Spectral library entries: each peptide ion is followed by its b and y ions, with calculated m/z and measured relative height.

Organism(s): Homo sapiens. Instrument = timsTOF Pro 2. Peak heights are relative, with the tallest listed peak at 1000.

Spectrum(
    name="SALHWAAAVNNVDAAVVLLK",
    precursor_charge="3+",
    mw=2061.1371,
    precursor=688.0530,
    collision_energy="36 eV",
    masses=[472.349, 828.519, 595.299, 666.336, 571.418, 1155.673, 808.410, 642.455, 927.587, 713.492, 1041.630, 1135.564],
    heights=[1000, 968, 873, 651, 619, 540, 508, 476, 397, 175, 175, 159],
    annotation=["y4+", "y8+", "b5+", "b6+", "y5+", "y11+", "b8+", "y6+", "y9+", "y7+", "y10+", "b11+"]
)

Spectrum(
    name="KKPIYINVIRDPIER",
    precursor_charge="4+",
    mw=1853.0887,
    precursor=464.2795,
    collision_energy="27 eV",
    masses=[612.857, 514.298, 556.315, 449.759, 467.334, 304.162, 393.217, 630.397, 499.293, 670.906, 417.246],
    heights=[1000, 990, 905, 676, 476, 267, 219, 114, 105, 105, 95],
    annotation=["y10++", "y4+", "y9++", "y7++", "b4+", "y2+", "y6++", "b5+", "y8++", "b11++", "y3+"]
)

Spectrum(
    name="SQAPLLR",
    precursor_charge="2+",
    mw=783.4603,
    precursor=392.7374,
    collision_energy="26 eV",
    masses=[569.377, 498.340, 216.098, 287.135, 401.287, 288.203, 697.436],
    heights=[1000, 506, 251, 228, 198, 106, 80],
    annotation=["y5+", "y4+", "b2+", "b3+", "y3+", "y2+", "y6+"]
)

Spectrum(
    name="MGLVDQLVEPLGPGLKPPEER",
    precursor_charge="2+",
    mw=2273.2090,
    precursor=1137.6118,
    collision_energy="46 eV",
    masses=[1418.764, 627.310, 644.307, 755.405, 985.502],
    heights=[1000, 923, 169, 169, 169],
    annotation=["y13+", "y5+", "b6+", "y6+", "b9+"]
)

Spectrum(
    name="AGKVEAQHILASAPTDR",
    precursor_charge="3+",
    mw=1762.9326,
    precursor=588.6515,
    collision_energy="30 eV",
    masses=[411.217, 717.353, 704.863, 559.283, 603.336, 524.301, 934.510, 830.437, 342.687, 257.161, 754.397, 485.272, 943.521, 646.315, 1080.580, 540.793, 684.367, 821.426, 488.246],
    heights=[1000, 932, 830, 795, 761, 739, 739, 693, 682, 591, 534, 523, 386, 284, 273, 239, 239, 125, 114],
    annotation=["b8++", "y7+", "y13++", "y5+", "b12++", "b10++", "b9+", "y8+", "b7++", "b3+", "y14++", "b5+", "y9+", "y6+", "y10+", "y10++", "b7+", "b8+", "y4+"]
)

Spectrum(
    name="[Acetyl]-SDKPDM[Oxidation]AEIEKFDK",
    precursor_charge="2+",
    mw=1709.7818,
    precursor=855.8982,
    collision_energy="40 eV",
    masses=[409.208, 585.251, 262.140, 1302.588, 908.472, 373.172, 666.346, 979.509, 779.430, 932.367, 1126.545, 1045.451, 1449.657, 1338.625, 803.324, 732.287, 1174.493, 470.225, 537.303],
    heights=[1000, 568, 489, 482, 460, 425, 425, 381, 302, 295, 295, 245, 194, 180, 173, 79, 79, 72, 72],
    annotation=["y3+", "b5+", "y2+", "b11+", "y7+", "b3+", "y5+", "y8+", "y6+", "b8+", "y9+", "b9+", "b12+", "y11+", "b7+", "b6+", "b10+", "b4+", "y4+"]
)

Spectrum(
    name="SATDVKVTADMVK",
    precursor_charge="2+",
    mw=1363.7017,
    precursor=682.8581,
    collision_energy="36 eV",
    masses=[1105.592, 377.222, 375.151, 474.219, 1206.640, 492.249, 664.333, 763.402, 1119.535, 988.495, 891.497, 602.314, 701.383, 563.286],
    heights=[1000, 933, 800, 560, 560, 547, 507, 453, 427, 413, 347, 147, 147, 133],
    annotation=["y10+", "y3+", "b4+", "b5+", "y11+", "y4+", "y6+", "y7+", "b11+", "b10+", "y8+", "b6+", "b7+", "y5+"]
)

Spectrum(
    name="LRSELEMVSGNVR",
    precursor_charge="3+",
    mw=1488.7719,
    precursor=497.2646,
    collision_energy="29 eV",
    masses=[486.267, 532.284, 631.352, 762.393, 859.434, 728.394],
    heights=[1000, 649, 509, 377, 184, 96],
    annotation=["b4+", "y5+", "y6+", "y7+", "b7+", "b6+"]
)

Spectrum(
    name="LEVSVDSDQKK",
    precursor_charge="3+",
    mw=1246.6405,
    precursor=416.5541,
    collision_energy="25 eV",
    masses=[243.134, 342.202, 453.730, 360.680, 403.266, 819.421, 906.453, 720.352, 518.293, 605.325],
    heights=[1000, 891, 859, 797, 781, 719, 719, 609, 406, 344],
    annotation=["b2+", "b3+", "y8++", "y6++", "y3+", "y7+", "y8+", "y6+", "y4+", "y5+"]
)

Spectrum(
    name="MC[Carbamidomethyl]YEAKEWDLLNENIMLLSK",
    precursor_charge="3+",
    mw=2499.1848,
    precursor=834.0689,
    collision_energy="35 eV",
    masses=[587.829, 1213.465, 1061.566, 531.287, 549.723, 234.145, 655.221, 460.313, 591.353, 455.142, 777.342, 644.371, 704.438, 1402.761, 347.229, 607.236, 818.480, 947.523, 1023.532, 663.778, 1287.734, 584.184, 783.316, 292.078, 912.359, 898.885, 1105.064, 1326.549, 1134.031, 959.011, 1098.438, 1174.650, 841.863],
    heights=[1000, 906, 823, 719, 688, 677, 656, 573, 573, 531, 531, 521, 510, 510, 479, 448, 448, 396, 396, 354, 354, 302, 302, 281, 240, 229, 229, 229, 219, 125, 125, 115, 104],
    annotation=["y10++", "b9+", "y9+", "y9++", "b8++", "y2+", "b5+", "y4+", "y5+", "b3+", "b12++", "y11++", "y6+", "y12+", "y3+", "b9++", "y7+", "y8+", "y17++", "b10++", "y11+", "b4+", "b6+", "b2+", "b7+", "b14++", "y18++", "b10+", "b18++", "y16++", "b8+", "y10+", "b13++"]
)

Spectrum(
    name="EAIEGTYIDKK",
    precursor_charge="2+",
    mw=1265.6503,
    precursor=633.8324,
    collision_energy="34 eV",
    masses=[824.451, 953.494, 275.208, 1137.615, 390.235, 1066.578, 666.382, 1120.552, 201.087, 443.214, 503.319, 767.430, 314.171, 601.283, 500.235, 992.457],
    heights=[1000, 725, 614, 393, 319, 292, 285, 265, 258, 252, 232, 201, 171, 161, 87, 34],
    annotation=["y7+", "y8+", "y2+", "y10+", "y3+", "y9+", "y5+", "b10+", "b2+", "b4+", "y4+", "y6+", "b3+", "b6+", "b5+", "b9+"]
)

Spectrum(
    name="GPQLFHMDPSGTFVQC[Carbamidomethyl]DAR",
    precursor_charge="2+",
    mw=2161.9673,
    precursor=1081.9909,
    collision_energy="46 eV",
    masses=[1268.573, 1237.563, 649.272, 1140.510, 246.156, 1620.689, 811.392, 521.214, 1483.630, 1514.710, 926.419, 1352.590, 680.352],
    heights=[1000, 879, 828, 621, 500, 466, 431, 414, 396, 396, 276, 224, 172],
    annotation=["b12+", "y11+", "y5+", "y10+", "y2+", "y14+", "b7+", "y4+", "y13+", "b14+", "b8+", "y12+", "b6+"]
)